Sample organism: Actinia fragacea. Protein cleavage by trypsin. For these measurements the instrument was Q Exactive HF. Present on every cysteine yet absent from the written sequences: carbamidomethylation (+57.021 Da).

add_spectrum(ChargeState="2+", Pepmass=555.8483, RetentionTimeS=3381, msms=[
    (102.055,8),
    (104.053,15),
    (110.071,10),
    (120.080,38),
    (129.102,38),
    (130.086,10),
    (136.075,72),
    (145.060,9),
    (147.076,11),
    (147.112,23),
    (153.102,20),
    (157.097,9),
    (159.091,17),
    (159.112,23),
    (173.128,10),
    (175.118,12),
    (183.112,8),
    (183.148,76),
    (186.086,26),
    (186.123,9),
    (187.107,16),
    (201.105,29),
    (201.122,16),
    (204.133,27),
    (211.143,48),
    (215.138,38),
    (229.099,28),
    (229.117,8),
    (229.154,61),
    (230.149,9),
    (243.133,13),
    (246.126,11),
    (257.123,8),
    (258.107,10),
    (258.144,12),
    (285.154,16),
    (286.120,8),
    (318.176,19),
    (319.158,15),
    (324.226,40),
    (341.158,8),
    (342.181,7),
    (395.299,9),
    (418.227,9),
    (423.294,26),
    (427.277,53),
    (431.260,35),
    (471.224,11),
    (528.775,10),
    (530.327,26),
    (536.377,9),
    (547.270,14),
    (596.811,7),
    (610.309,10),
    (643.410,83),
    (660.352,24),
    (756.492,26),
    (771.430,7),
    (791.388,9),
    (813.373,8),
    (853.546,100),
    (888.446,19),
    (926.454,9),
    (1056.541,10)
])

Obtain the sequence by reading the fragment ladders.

Neutral mass 1109.682 Da (precursor m/z 555.8483, 2+).

The y series goes from the C-terminus, and its starting value is water plus a proton (19.018):
y1 147.112: +128.094 = K
y3 318.176: +171.064 = possibly G + N
y4 431.260: +113.084 = L/I
y5 530.327: +99.067 = V
y6 643.410: +113.083 = L/I
y7 756.492: +113.082 = L/I
y8 853.546: +97.054 = P
Delta mass, final y ion to intact peptide (MH+): 257.14 = possibly E + K, or R + T

b series | from N-terminus | start H+ (1.007):
b2 145.060: +144.053 = possibly G + S
b3 258.144: +113.084 = L/I

Sequence with mass gaps: <gap 144.053>LPLLVL<gap 171.064>K. Each L may be isoleucine.

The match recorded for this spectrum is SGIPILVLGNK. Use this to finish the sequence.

144.053: SG, 144.053 by calculation
171.064: GN, 171.064 by calculation
Calculated mass 1109.681 Da; observed 1109.682 Da.

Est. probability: 95%
Ion assignments:
y1-H2O 129.102
y1-NH3 130.086
b2 145.060
y1 147.112
a3 230.149
b3 258.144
LGN internal 285.154
y3 318.176
IPI internal 324.226
PILV internal 423.294
y8++ 427.277
y4 431.260
y5 530.327
PILVL internal 536.377
y6 643.410
y7 756.492
y8 853.546